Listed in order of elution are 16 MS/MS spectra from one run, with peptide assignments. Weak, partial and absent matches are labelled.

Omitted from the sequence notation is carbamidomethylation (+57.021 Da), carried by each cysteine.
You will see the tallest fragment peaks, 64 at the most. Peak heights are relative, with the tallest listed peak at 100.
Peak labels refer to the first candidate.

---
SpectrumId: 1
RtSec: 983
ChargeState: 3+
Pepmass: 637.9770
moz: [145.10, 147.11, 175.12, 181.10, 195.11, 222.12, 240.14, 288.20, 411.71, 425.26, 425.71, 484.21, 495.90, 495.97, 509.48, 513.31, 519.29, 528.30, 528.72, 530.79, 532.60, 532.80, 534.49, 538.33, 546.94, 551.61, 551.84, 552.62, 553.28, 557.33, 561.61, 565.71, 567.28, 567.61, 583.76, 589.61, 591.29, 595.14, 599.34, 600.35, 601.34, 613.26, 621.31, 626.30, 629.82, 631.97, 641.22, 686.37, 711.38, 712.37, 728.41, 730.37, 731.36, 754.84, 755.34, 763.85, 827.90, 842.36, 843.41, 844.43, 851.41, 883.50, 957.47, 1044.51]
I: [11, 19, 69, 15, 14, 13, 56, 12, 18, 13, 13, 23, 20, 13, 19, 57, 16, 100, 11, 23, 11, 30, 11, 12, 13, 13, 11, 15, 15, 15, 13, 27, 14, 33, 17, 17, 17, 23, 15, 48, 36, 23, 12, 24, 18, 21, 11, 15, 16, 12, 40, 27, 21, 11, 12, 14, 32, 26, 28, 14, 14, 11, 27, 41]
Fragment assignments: 175.12 [y1] | 240.14 [b2-H2O] | 288.20 [y2] | 425.71 [b7-H2O²⁺] | 513.31 [y4] | 583.76 [b10-H2O²⁺] | 591.29 [y10²⁺] | 600.35 [y5] | 626.30 [y11-NH3²⁺] | 631.97 [prec-H2O³⁺] | 711.38 [y6-NH3] | 728.41 [y6] | 731.36 [b6] | 754.84 [y13-H2O²⁺] | 755.34 [y13-NH3²⁺] | 763.85 [y13²⁺] | 827.90 [y14²⁺] | 957.47 [y8] | 1044.51 [y9]
Possible sequences:
1. EKKEESHSNDQSPQIR, probability 0.99
Calculated mass: 1910.9082 Da | Taxon: Homo sapiens | Residues whose order the peaks leave open: E1-K2, E4-S6, N9-D10, P13-Q14

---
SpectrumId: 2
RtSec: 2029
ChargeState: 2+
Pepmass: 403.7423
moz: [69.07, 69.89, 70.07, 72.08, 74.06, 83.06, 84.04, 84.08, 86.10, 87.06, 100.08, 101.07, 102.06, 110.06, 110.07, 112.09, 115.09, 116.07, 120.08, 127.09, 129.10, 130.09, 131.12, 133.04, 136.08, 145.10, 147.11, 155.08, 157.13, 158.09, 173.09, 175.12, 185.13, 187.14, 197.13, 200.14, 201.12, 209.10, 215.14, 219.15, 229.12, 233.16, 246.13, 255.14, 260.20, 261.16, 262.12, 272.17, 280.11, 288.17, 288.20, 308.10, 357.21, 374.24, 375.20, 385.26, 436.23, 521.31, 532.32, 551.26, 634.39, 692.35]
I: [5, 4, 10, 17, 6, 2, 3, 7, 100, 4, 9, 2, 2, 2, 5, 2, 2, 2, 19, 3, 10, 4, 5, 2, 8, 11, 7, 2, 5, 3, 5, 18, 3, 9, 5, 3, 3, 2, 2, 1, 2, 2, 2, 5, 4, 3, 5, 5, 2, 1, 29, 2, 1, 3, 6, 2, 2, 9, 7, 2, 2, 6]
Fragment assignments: 74.06 [Imm-T] | 84.08 [Imm-K-NH3] | 86.10 [Imm-L/I] | 87.06 [Imm-N] | 120.08 [Imm-F] | 129.10 [y1-H2O] | 130.09 [y1-NH3] | 145.10 [a2] | 147.11 [y1] | 155.08 [b2-H2O] | 173.09 [b2] | 187.14 [TI-CO internal] | 197.13 [TI-H2O internal] | 215.14 [TI internal] | 260.20 [y2] | 261.16 [y4²⁺] | 262.12 [FN internal] | 357.21 [y3-NH3] | 374.24 [y3] | 375.20 [IFN internal] | 521.31 [y4] | 634.39 [y5]
Possible sequences:
1. ATIFNLK, probability 0.99
Calculated mass: 805.4698 Da | Taxon: Homo sapiens | Residues whose order the peaks leave open: A1-T2

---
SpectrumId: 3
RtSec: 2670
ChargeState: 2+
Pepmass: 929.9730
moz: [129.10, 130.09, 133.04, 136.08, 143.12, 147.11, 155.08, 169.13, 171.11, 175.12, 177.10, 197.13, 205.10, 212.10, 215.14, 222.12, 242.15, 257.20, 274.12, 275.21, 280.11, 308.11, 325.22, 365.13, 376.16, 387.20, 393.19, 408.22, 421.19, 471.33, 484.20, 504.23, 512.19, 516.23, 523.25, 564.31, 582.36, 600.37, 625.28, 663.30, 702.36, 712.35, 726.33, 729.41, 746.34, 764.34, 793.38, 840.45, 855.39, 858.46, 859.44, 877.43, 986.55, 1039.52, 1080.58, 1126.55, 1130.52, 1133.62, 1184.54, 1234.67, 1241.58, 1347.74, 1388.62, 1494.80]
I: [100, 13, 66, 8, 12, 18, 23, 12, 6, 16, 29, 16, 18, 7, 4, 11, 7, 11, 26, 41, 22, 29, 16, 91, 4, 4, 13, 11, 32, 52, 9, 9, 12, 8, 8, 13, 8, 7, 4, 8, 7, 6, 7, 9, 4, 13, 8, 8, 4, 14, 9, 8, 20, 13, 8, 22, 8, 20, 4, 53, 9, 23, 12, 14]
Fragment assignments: 129.10 [y1-H2O] | 130.09 [y1-NH3] | 133.04 [Imm-C(cam)] | 147.11 [y1] | 169.13 [PV-CO internal] | 177.10 [a2] | 197.13 [PV internal] | 205.10 [b2] | 215.14 [IT internal] | 257.20 [y2-H2O] | 275.21 [y2] | 280.11 [FC-CO internal] | 308.11 [FC internal] | 325.22 [PVK internal] | 365.13 [b3] | 421.19 [CFI internal] | 471.33 [y4] | 484.20 [a4] | 512.19 [b4] | 582.36 [y5-H2O] | 600.37 [y5] | 625.28 [b5] | 726.33 [b6] | 729.41 [y6] | 840.45 [y7-H2O] | 855.39 [b7-H2O] | 858.46 [y7] | 986.55 [y8] | 1130.52 [b9] | 1133.62 [y9] | 1234.67 [y10] | 1347.74 [y11] | 1388.62 [b11] | 1494.80 [y12]
Possible sequences:
1. GFCFITFKEEEPVKK, probability 0.99
Calculated mass: 1857.9335 Da | Taxon: Homo sapiens | Residues whose order the peaks leave open: G1-F2, P12-V13

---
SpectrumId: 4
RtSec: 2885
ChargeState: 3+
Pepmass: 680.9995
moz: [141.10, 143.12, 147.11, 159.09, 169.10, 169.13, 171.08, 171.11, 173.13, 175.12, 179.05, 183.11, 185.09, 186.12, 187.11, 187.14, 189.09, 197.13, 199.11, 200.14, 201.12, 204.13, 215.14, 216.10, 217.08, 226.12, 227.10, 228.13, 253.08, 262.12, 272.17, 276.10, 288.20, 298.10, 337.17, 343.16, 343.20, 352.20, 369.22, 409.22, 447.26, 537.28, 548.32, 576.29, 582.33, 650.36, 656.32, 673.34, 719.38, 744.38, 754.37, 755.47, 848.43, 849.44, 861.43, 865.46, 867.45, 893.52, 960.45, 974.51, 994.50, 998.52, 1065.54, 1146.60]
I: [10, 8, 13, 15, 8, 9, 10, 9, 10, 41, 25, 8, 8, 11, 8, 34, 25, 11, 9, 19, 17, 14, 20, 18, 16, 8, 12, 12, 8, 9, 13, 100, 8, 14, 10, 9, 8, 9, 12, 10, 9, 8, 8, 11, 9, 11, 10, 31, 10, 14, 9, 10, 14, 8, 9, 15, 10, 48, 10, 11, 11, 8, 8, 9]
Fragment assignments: 159.09 [Imm-W] | 175.12 [y1] | 189.09 [a2] | 217.08 [b2] | 337.17 [y5²⁺] | 576.29 [y4] | 673.34 [y5] | 744.38 [y6] | 960.45 [y8]
Possible sequences:
1. SEASLHPVLM[Oxidation]SEAPWNTR, probability 0.90
Calculated mass: 2039.9735 Da | Taxon: Homo sapiens | Residues whose order the peaks leave open: S1-E2, A3-M10, S11-E12, W15-T17

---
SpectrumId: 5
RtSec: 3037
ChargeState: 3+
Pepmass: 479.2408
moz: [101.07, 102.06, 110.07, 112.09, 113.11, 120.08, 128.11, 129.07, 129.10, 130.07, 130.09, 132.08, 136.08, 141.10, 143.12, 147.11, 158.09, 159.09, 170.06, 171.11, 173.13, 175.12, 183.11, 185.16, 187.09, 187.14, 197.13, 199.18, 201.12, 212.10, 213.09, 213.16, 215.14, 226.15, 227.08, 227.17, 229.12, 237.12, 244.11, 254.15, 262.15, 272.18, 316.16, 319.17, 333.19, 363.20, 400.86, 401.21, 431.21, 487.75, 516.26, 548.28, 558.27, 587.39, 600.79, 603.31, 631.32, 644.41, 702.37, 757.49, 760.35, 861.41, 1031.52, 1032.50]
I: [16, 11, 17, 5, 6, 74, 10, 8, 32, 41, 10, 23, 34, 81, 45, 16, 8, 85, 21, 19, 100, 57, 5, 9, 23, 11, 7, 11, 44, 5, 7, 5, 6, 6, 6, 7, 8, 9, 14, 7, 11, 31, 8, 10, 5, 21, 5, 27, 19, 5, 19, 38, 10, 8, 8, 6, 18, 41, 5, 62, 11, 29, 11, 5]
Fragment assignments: 102.06 [Imm-E] | 112.09 [Imm-R-NH3] | 158.09 [y1-NH3] | 175.12 [y1] | 262.15 [y2] | 316.16 [b5²⁺] | 431.21 [b7²⁺] | 487.75 [b8²⁺] | 631.32 [b5] | 760.35 [b6] | 861.41 [b7]
Possible sequences:
1. RRACSETLAESR, probability 0.90
Calculated mass: 1434.6998 Da | Taxon: Homo sapiens | Residues whose order the peaks leave open: R1-S5, A9-E10

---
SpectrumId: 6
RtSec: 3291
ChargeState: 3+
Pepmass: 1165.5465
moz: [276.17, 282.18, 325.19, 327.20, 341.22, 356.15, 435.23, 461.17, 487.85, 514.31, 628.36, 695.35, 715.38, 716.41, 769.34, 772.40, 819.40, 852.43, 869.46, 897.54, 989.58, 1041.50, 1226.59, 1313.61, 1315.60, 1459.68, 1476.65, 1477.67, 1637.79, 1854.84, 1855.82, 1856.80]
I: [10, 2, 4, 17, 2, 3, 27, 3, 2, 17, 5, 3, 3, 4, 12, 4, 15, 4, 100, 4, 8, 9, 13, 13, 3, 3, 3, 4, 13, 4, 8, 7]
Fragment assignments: no assignments
Possible sequences: no peptide assigned

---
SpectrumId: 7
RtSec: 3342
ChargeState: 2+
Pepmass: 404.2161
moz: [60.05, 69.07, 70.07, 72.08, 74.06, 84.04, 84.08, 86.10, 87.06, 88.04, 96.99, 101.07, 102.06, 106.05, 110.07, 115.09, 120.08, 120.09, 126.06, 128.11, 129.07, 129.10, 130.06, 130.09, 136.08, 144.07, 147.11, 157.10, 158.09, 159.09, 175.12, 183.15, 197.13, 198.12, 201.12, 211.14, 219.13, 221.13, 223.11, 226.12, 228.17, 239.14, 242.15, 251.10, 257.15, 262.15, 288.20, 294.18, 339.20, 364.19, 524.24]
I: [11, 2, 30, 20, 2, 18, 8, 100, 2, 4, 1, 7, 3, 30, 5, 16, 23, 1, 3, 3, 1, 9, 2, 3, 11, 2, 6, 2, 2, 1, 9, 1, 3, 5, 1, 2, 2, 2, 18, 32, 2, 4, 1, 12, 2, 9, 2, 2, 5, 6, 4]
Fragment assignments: 60.05 [a1] | 70.07 [Imm-P] | 84.04 [Imm-Q-NH3] | 86.10 [Imm-L/I] | 88.04 [y1-H2O] | 101.07 [Imm-Q] | 106.05 [y1] | 136.08 [Imm-Y] | 183.15 [LP-CO internal] | 198.12 [PQ-CO internal] | 201.12 [y2-H2O] | 211.14 [LP internal] | 219.13 [y2] | 223.11 [a2] | 226.12 [PQ internal] | 242.15 [QI internal] | 251.10 [b2] | 339.20 [LPQ internal] | 364.19 [b3]
Possible sequences:
1. SYLPQIS, probability 0.95
Calculated mass: 806.4174 Da | Taxon: Homo sapiens | Residues whose order the peaks leave open: S1-Y2, P4-Q5

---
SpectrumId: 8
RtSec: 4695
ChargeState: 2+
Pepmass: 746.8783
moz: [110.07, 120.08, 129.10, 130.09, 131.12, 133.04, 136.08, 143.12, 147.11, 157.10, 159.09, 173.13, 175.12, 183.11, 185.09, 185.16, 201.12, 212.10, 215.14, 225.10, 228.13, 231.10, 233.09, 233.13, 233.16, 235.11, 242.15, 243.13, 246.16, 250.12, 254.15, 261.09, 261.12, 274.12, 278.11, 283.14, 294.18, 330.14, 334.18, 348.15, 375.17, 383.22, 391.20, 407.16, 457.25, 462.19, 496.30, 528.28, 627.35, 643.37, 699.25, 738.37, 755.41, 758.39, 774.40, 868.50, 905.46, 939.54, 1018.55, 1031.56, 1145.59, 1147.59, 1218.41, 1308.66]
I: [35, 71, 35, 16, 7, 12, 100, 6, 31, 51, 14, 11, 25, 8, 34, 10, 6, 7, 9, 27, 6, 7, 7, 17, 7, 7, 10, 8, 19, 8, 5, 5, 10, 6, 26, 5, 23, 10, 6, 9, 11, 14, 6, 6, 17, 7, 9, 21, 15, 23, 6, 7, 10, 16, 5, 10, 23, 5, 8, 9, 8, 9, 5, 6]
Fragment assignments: 120.08 [Imm-F] | 129.10 [y1-H2O] | 130.09 [y1-NH3] | 136.08 [Imm-Y] | 147.11 [y1] | 157.10 [a2] | 185.09 [b2] | 228.13 [QV internal] | 233.13 [PY-CO internal] | 235.11 [AY internal] | 242.15 [LQ internal] | 250.12 [YN-CO internal] | 261.12 [PY internal] | 278.11 [YN internal] | 294.18 [y2] | 330.14 [b3-H2O] | 334.18 [VAY internal] | 348.15 [b3] | 375.17 [PYN internal] | 391.20 [NYL internal] | 457.25 [y3] | 462.19 [b4] | 528.28 [y4] | 627.35 [y5] | 738.37 [prec-NH3²⁺] | 755.41 [y6] | 868.50 [y7] | 1031.56 [y8] | 1145.59 [y9] | 1308.66 [y10]
Possible sequences:
1. SPYNYLQVAYFK, probability 0.99
Calculated mass: 1491.7398 Da | Taxon: Homo sapiens | Residues whose order the peaks leave open: S1-P2

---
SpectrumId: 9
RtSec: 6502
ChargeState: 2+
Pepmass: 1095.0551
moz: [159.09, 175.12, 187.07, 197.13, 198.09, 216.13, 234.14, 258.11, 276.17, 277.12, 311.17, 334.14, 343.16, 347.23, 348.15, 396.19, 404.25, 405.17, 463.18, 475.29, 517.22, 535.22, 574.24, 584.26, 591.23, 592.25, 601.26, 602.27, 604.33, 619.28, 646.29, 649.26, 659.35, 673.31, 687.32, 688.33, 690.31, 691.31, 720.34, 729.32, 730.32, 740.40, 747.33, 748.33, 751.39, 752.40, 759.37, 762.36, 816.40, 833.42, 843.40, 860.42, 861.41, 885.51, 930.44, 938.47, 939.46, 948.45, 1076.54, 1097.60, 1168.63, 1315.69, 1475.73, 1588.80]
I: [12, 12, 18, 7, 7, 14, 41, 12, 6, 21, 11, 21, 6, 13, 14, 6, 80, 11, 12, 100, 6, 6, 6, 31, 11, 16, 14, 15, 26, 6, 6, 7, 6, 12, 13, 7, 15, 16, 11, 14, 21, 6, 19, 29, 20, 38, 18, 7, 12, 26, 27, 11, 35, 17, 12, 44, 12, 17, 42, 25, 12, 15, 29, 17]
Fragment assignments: 175.12 [y1] | 198.09 [b2-H2O] | 584.26 [b6-NH3] | 659.35 [y5] | 885.51 [y7] | 1097.60 [y9] | 1168.63 [y10] | 1315.69 [y11] | 1475.73 [y12] | 1588.80 [y13]
Possible sequences:
1. QSSANLLCFAPDLIINEQR, probability 0.90
Calculated mass: 2188.0947 Da | Taxon: Homo sapiens | Residues whose order the peaks leave open: Q1-L6, P11-D12, I15-Q18

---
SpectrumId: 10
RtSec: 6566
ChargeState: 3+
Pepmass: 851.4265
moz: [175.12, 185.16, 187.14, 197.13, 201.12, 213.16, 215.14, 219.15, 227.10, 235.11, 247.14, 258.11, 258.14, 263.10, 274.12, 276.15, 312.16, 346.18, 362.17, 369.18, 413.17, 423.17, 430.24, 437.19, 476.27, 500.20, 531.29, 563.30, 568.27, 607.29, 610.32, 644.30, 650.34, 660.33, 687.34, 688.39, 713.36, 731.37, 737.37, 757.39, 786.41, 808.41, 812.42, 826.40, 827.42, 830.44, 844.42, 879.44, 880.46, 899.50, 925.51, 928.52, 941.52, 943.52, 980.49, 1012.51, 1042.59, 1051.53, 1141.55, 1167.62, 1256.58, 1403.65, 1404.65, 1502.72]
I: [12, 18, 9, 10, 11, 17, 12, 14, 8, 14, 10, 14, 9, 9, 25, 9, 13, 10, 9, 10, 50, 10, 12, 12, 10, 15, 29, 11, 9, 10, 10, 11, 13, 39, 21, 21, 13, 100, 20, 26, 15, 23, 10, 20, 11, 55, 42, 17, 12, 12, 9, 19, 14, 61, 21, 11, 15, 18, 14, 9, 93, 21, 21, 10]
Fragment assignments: no assignments
Possible sequences: no peptide assigned

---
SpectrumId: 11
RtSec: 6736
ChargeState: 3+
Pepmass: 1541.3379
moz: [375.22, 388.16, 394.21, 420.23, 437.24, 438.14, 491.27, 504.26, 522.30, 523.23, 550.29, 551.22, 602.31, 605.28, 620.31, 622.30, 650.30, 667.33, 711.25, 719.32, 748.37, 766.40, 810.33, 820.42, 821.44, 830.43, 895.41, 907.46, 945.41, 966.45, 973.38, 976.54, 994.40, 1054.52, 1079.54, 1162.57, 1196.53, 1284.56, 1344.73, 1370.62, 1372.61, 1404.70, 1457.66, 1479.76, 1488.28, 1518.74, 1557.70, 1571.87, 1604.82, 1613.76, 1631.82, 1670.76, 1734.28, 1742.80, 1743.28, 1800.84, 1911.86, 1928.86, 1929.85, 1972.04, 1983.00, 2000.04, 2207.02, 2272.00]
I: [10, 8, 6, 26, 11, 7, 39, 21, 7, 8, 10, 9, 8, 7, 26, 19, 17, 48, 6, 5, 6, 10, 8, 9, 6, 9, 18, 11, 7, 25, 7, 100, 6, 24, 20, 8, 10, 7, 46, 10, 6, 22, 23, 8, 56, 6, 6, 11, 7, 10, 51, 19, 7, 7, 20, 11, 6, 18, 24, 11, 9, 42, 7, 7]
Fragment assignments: no assignments
Possible sequences: no reliable match

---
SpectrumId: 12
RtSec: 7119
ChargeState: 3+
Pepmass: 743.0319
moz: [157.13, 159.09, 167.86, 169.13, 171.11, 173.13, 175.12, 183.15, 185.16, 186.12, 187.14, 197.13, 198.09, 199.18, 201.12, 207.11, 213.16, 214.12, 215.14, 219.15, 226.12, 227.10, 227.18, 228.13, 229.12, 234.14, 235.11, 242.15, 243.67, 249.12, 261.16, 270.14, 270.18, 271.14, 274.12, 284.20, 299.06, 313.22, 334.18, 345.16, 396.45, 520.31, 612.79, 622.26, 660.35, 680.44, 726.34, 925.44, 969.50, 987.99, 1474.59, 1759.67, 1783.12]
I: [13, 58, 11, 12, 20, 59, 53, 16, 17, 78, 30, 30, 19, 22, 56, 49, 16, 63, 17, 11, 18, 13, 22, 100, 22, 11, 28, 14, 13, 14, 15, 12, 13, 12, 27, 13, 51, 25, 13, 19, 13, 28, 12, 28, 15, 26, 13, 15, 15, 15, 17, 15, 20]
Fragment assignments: 171.11 [b2] | 175.12 [y1] | 228.13 [b3] | 274.12 [y4-H2O²⁺] | 622.26 [y5] | 1474.59 [y11]
Possible sequences:
1. LGGLVTVLCFFFNHGECTR, probability 0.90
Calculated mass: 2226.0714 Da | Taxon: Homo sapiens | Residues whose order the peaks leave open: L1-G2, L4-L8, C9-H14, G15-T18

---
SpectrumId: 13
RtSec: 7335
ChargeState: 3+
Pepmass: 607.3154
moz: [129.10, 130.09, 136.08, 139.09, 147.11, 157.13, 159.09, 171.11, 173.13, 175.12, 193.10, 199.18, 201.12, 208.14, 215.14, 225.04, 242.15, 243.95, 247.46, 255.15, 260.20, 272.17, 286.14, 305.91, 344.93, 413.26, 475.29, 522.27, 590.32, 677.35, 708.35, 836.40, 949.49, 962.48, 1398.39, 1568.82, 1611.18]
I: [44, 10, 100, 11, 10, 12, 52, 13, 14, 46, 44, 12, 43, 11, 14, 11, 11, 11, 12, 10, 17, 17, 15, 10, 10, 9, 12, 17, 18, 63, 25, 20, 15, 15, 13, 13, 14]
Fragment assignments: no assignments
Possible sequences: none found

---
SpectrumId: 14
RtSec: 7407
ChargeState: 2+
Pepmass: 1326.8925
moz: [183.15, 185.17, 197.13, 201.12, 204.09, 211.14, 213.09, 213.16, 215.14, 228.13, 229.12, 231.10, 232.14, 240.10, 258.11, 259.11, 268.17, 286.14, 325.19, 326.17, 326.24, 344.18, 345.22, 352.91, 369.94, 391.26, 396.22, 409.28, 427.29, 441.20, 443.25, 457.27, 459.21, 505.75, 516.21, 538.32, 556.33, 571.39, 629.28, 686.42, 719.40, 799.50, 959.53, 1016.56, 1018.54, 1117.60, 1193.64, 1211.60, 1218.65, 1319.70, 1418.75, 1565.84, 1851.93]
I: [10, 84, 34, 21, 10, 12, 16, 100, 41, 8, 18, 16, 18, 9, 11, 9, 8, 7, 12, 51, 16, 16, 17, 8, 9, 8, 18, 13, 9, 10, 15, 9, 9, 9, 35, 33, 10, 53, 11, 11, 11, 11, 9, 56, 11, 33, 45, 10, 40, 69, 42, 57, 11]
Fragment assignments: no assignments
Possible sequences: not identified

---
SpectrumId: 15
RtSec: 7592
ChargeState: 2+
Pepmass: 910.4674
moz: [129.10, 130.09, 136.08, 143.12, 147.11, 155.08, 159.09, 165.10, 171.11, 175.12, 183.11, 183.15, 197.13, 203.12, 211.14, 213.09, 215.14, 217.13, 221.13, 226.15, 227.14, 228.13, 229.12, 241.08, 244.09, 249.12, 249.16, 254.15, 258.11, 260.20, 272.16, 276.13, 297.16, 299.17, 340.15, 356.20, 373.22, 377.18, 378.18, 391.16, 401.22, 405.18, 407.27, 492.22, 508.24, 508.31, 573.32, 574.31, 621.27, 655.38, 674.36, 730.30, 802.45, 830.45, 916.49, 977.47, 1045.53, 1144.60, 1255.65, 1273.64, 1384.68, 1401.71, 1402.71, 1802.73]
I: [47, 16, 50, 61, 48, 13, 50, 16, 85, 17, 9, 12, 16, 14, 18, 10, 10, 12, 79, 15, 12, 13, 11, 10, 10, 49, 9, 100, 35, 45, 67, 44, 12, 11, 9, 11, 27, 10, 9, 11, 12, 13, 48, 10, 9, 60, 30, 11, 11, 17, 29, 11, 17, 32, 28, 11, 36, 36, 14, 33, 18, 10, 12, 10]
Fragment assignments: 129.10 [y1-H2O] | 130.09 [y1-NH3] | 143.12 [a2] | 147.11 [y1] | 171.11 [b2] | 197.13 [LT-H2O internal] | 215.14 [LT internal] | 221.13 [TF-CO internal] | 229.12 [EV internal] | 244.09 [EN internal] | 249.12 [TF internal] | 254.15 [b3-H2O] | 258.11 [QE internal] | 260.20 [y2] | 272.16 [b3] | 276.13 [FQ internal] | 377.18 [TFQ internal] | 391.16 [ENF internal] | 401.22 [b4-H2O] | 405.18 [FQE internal] | 407.27 [y3] | 508.31 [y4] | 655.38 [y5] | 802.45 [y6] | 916.49 [y7] | 1045.53 [y8] | 1144.60 [y9] | 1273.64 [y10] | 1384.68 [y11-NH3] | 1401.71 [y11] | 1402.71 [y11 M+1]
Possible sequences:
1. GLTFQEVENFFTFLK, probability 0.99
Calculated mass: 1818.9192 Da | Taxon: Homo sapiens | Residues whose order the peaks leave open: G1-L2

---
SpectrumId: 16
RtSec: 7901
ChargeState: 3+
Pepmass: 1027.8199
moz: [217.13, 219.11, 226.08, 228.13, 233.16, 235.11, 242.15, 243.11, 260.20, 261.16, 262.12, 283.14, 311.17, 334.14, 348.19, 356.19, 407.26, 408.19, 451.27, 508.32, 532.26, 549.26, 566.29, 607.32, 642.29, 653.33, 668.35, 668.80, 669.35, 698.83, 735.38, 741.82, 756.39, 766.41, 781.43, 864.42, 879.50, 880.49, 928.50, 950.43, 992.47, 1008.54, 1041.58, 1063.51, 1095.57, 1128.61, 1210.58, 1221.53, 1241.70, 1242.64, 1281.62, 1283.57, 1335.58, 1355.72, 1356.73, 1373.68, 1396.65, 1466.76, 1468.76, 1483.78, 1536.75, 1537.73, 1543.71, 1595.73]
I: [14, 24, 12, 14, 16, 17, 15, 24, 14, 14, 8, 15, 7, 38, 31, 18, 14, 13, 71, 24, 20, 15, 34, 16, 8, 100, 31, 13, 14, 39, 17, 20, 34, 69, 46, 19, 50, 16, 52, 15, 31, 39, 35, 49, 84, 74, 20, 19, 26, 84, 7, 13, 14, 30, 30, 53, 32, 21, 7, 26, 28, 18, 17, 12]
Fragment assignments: no assignments
Possible sequences: no reliable match

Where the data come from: The sample was prepared from Homo sapiens. Conditions of this sample: strain: UM-UC-3; material: cultured cells; genotype: empty vector control; health: urothelial carcinoma; medium: DMEM GlutaMAX with 10% fetal calf serum. The protease used was trypsin. Note that the data were acquired on Q Exactive with HCD fragmentation.